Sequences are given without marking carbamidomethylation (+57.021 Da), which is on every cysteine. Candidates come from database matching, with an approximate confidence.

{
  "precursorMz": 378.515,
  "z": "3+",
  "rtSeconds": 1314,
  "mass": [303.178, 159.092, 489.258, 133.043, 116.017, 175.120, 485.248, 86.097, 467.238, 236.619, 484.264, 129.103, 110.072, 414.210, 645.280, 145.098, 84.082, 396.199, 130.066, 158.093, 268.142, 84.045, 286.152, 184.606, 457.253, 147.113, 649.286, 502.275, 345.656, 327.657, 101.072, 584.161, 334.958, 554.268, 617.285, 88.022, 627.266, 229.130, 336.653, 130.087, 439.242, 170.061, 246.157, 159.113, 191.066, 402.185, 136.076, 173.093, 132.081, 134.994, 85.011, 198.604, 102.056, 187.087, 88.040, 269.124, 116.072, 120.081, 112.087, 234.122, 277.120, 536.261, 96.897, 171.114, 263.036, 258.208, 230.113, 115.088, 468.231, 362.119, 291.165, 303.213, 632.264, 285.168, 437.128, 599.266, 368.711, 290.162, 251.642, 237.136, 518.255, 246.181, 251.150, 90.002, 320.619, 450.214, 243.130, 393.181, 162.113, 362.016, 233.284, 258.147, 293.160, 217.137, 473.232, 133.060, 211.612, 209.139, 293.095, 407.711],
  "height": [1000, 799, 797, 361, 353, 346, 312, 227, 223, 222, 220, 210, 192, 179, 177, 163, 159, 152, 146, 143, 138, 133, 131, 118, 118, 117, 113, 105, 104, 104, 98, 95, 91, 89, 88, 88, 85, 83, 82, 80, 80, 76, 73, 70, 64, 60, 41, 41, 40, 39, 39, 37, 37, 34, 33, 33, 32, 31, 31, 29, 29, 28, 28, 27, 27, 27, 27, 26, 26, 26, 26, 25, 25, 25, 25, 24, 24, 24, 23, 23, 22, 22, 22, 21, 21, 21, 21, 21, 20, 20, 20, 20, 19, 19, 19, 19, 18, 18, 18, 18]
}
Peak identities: 175.12 -> y1 +R, 246.16 -> y2 +A, 303.18 -> y3 +G, 489.26 -> y4 +W, 649.29 -> y5 +C, 286.15 -> b2 +ER, 414.21 -> b3 +Q, 485.25 -> b4 +A, 243.13 -> b4²⁺, 645.28 -> b5 +C, 158.09 -> y1-NH3, 229.13 -> y2-NH3, 285.17 -> y3-H2O, 236.62 -> y4-NH3²⁺, 632.26 -> y5-NH3, 268.14 -> b2-H2O, 269.12 -> b2-NH3, 396.20 -> b3-H2O, 198.60 -> b3-H2O²⁺, 467.24 -> b4-H2O, 234.12 -> b4-H2O²⁺, 627.27 -> b5-H2O, 102.06 -> a1, 457.25 -> a4, 617.29 -> a5, 84.05 -> imm E-H2O, 101.07 -> imm Q, 112.09 -> imm R-NH3, 133.04 -> imm C(cam), 159.09 -> imm W
Leading candidate: ERQACWGAR
Match confidence: firm, 99%
Modifications: only the fixed ones
Elemental formula: C46H72N18O14S
Intensity explained: 58%

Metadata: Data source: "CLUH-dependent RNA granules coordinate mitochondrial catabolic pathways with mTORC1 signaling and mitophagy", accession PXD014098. The sample derives from Mus musculus. The sample: material: primary hepatocytes; genotype: liver-specific Cluh knockout. The proteins had been digested by trypsin. Instrument: Q Exactive, HCD.